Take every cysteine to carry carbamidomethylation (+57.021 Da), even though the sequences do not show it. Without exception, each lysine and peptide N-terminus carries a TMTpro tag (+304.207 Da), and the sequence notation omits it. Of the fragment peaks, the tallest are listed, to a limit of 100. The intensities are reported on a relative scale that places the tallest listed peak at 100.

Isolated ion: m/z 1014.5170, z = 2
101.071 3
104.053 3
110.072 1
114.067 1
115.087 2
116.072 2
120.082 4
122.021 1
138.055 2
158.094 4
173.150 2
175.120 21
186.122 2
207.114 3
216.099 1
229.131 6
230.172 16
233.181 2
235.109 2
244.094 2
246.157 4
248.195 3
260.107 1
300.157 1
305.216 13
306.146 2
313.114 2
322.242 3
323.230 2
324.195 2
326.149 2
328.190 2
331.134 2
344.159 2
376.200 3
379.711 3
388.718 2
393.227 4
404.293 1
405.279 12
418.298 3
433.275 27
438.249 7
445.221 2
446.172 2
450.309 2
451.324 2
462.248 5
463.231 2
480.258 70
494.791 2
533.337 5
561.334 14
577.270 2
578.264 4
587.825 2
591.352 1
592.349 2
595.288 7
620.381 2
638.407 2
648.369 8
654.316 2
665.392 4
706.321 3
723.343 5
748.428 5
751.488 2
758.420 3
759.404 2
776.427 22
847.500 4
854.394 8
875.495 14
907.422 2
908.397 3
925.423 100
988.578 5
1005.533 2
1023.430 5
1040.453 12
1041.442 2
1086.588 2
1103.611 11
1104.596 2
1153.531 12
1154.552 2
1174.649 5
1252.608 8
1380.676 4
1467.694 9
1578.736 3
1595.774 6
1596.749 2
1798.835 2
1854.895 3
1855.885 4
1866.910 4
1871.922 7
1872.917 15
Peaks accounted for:
- 175.120: y1 +R
- 246.157: y2 +A
- 393.227: y3 +F
- 480.258: y4 +S
- 595.288: y5 +D
- 723.343: y6 +Q
- 854.394: y7 +M
- 925.423: y8 +A
- 1040.453: y9 +D
- 1153.531: y10 +L
- 577.270: y10++
- 1252.608: y11 +V
- 1380.676: y12 +Q
- 1467.694: y13 +S
- 1595.774: y14 +Q
- 433.275: b1 +Q
- 561.334: b2 +Q
- 648.369: b3 +S
- 776.427: b4 +Q
- 875.495: b5 +V
- 988.578: b6 +L
- 1103.611: b7 +D
- 1174.649: b8 +A
- 158.094: y1-NH3
- 229.131: y2-NH3
- 376.200: y3-NH3
- 462.248: y4-H2O
- 463.231: y4-NH3
- 578.264: y5-NH3
- 706.321: y6-NH3
- 907.422: y8-H2O
- 908.397: y8-NH3
- 1023.430: y9-NH3
- 1578.736: y14-NH3
- 758.420: b4-H2O
- 759.404: b4-NH3
- 1086.588: b7-NH3
- 405.279: a1
- 533.337: a2
- 620.381: a3
- 748.428: a4
- 847.500: a5
- 207.114: internal SF-CO
- 216.099: internal QS
- 235.109: internal SF
- 244.094: internal QD
- 260.107: internal MQ
- 300.157: internal LDA
- 306.146: internal SFA
- 326.149: internal QSQ-H2O
- 328.190: internal VLD
- 344.159: internal QSQ
- 446.172: internal DAMQ
- 101.071: immonium Q
- 104.053: immonium M
- 120.082: immonium F
- 305.216: tag ion
ID: QQSQVLDAMQDSFAR
Conf.: 99%
Modifications: only the fixed ones
Calculated mass: 2027.0067 Da
Precursor error: +6.3 ppm
Matched intensity: 80%
Bond coverage: 14 of 14
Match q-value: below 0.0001
Species: Mus musculus
Precursor neutral mass: 2027.019 Da
Order not fixed by the main ion series: none

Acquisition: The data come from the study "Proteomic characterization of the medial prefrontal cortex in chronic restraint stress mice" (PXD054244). Material from Mus musculus was analysed. Recorded for this sample: material: medial prefrontal cortex. The proteins were cleaved with trypsin. Tandem mass spectra were obtained on Orbitrap Fusion Lumos.